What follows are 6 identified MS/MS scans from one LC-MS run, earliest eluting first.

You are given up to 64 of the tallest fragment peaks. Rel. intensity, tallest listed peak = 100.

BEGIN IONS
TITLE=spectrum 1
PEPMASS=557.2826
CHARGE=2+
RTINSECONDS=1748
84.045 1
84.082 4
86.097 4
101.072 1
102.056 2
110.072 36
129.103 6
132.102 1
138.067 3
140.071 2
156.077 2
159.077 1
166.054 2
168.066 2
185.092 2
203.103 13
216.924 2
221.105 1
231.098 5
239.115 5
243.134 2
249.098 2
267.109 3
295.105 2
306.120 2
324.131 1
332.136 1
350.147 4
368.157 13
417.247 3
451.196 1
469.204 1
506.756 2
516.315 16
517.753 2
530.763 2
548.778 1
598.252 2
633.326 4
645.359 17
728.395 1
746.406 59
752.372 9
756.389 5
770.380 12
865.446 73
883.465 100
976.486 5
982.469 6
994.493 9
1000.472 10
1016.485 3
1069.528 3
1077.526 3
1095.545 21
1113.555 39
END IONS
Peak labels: 84.045 (E-H2O immonium) | 86.097 (L/I immonium) | 102.056 (E immonium) | 110.072 (H immonium) | 132.102 (y1) | 203.103 (a2) | 221.105 (int HT-H2O) | 231.098 (b2) | 239.115 (int HT) | 243.134 (y2-H2O) | 249.098 (int EH-H2O) | 267.109 (int EH) | 350.147 (b3-H2O) | 368.157 (b3) | 417.247 (y3) | 451.196 (b4-H2O) | 469.204 (b4) | 506.756 (y8^2) | 516.315 (y4) | 598.252 (b5) | 645.359 (y5) | 728.395 (y6-H2O) | 746.406 (y6) | 883.465 (y7) | 982.469 (b8) | 994.493 (y8-H2O) | 1113.555 (precursor)
Peptide: TEHTEVREI
Confidence in the match: 0.99
Backbone bonds with an ion: 7 of 8; Source protein: Abnormal spindle-like microcephaly-associated protein (ASPM, Q8IZT6); Stretches of unproven order: R7-E8

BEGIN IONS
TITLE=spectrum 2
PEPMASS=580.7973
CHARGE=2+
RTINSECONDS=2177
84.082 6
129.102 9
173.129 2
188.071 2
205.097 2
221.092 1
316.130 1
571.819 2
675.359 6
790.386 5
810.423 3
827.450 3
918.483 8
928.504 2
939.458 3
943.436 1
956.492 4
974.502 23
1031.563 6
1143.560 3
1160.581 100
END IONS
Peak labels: 173.129 (a2) | 205.097 (y1) | 316.130 (y2-H2O) | 810.423 (b7-NH3) | 827.450 (b7) | 939.458 (b8-NH3) | 943.436 (y7-NH3) | 956.492 (b8) | 1160.581 (precursor)
Peptide: SLRNRAEEW
Confidence in the match: 0.90
Backbone bonds with an ion: 2 of 8; Source protein: Probable E3 ubiquitin-protein ligase IRF2BPL (IRF2BPL, Q9H1B7); Stretches of unproven order: S1-E7

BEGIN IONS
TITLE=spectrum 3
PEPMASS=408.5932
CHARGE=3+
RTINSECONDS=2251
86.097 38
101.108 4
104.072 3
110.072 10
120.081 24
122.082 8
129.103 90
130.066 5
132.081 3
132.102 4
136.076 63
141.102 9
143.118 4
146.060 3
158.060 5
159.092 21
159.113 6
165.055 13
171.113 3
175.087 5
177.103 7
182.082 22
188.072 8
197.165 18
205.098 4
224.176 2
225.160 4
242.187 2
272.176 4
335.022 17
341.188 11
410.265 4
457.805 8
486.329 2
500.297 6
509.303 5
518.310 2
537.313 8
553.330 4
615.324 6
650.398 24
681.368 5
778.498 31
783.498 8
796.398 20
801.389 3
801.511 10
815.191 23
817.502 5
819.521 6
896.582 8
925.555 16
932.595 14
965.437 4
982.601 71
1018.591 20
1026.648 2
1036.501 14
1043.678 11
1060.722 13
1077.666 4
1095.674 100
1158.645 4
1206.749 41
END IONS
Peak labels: 86.097 (L/I immonium) | 101.108 (a1) | 120.081 (F immonium) | 136.076 (Y immonium) | 141.102 (b3-H2O^2) | 143.118 (int LG-CO) | 171.113 (int LG) | 177.103 (int GF-CO) | 182.082 (y1) | 205.098 (int GF) | 224.176 (b2-H2O) | 225.160 (b2-NH3) | 242.187 (b2) | 486.329 (b8^2) | 537.313 (y4) | 650.398 (y5) | 778.498 (y6) | 925.555 (y7) | 982.601 (y8) | 1095.674 (y9)
Peptide: KLGFKIRKAY
Confidence in the match: 0.99
Backbone bonds with an ion: 8 of 9; Source protein: Zinc finger CCCH domain-containing protein 7A (ZC3H7A, Q8IWR0); Stretches of unproven order: R7-K8

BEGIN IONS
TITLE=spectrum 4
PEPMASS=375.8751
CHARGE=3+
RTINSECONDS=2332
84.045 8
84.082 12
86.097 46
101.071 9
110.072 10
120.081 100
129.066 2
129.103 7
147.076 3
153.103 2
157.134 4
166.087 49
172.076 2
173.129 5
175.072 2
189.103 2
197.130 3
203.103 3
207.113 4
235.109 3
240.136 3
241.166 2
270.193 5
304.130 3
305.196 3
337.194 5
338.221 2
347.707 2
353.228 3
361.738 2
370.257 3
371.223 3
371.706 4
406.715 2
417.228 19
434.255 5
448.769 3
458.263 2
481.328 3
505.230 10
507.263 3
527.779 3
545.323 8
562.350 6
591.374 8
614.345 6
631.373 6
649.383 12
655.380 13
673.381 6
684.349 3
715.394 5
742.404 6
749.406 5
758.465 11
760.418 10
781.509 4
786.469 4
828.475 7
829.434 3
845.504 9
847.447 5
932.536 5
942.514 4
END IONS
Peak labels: 84.045 (Q-NH3 immonium) | 84.082 (K-NH3 immonium) | 86.097 (L/I immonium) | 101.071 (Q immonium) | 120.081 (F immonium) | 147.076 (int SS-CO) | 166.087 (y1) | 175.072 (int SS) | 235.109 (y2-H2O) | 270.193 (b2) | 337.194 (b5^2) | 353.228 (b3-CH4SO) | 417.228 (b3) | 481.328 (b4-CH4SO) | 545.323 (b4) | 673.381 (b5) | 786.469 (b6) | 942.514 (b8-H2O)
Peptide: RLM(+15.99)KQISSF
Confidence in the match: 0.99
Backbone bonds with an ion: 6 of 8; Stretches of unproven order: R1-L2

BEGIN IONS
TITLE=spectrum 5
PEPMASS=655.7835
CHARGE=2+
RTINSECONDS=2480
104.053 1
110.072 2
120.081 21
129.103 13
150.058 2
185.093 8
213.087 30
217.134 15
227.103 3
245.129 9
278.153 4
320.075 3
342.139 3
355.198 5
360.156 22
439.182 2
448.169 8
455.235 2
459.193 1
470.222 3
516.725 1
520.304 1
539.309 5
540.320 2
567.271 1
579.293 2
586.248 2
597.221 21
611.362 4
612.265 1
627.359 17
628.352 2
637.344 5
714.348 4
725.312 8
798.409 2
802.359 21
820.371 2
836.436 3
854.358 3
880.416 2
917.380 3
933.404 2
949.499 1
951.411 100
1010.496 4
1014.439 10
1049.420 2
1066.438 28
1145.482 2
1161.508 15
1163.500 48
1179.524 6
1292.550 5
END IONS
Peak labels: 104.053 (M immonium) | 120.081 (F immonium) | 185.093 (int PD-CO) | 213.087 (int PD) | 217.134 (a2) | 227.103 (int PE) | 245.129 (b2) | 355.198 (int PEK) | 360.156 (b3) | 439.182 (int PDPE) | 470.222 (int DPEK) | 586.248 (b5) | 597.221 (y5) | 714.348 (b6) | 725.312 (y6) | 854.358 (y7) | 933.404 (y8-H2O) | 951.411 (y8) | 1049.420 (y9-NH3) | 1066.438 (y9) | 1145.482 (y10-H2O) | 1163.500 (y10)
Peptide: FPDPEKPCKM(+15.99)C
Confidence in the match: 0.99
Backbone bonds with an ion: 6 of 10; Source protein: ATPase GET3 (GET3, O43681); Stretches of unproven order: P7-C11

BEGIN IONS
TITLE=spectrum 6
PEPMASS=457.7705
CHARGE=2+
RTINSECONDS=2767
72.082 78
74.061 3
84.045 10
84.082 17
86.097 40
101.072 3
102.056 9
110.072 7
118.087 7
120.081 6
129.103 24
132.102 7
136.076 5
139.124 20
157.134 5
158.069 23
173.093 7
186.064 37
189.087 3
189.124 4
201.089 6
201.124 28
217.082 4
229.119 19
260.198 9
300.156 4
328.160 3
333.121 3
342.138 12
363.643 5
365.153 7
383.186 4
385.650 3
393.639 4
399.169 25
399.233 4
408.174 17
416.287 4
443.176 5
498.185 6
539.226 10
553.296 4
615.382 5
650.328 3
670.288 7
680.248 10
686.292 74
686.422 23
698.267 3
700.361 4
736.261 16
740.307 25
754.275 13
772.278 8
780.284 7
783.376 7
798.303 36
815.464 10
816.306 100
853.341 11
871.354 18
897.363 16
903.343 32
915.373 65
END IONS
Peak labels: 72.082 (V immonium) | 84.045 (E-H2O immonium) | 84.082 (K-NH3 immonium) | 86.097 (L/I immonium) | 101.072 (Q immonium) | 102.056 (E immonium) | 132.102 (y1) | 201.124 (a2) | 229.119 (b2) | 260.198 (y2) | 300.156 (b3) | 328.160 (int AAQG) | 399.233 (y8-H2O^2) | 416.287 (y4) | 615.382 (y6) | 686.422 (y7) | 815.464 (y8)
Peptide: VEAAQGVKI
Confidence in the match: 0.98
Backbone bonds with an ion: 6 of 8; Source protein: Eukaryotic translation initiation factor 5B (EIF5B, O60841); Stretches of unproven order: A4-Q5, G6-V7

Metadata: Sampled organism(s): Homo sapiens. Recorded for this sample: extract: MHC class I immunoprecipitated peptides. Sample preparation did not include digestion with a protease. MS used: orbitrap.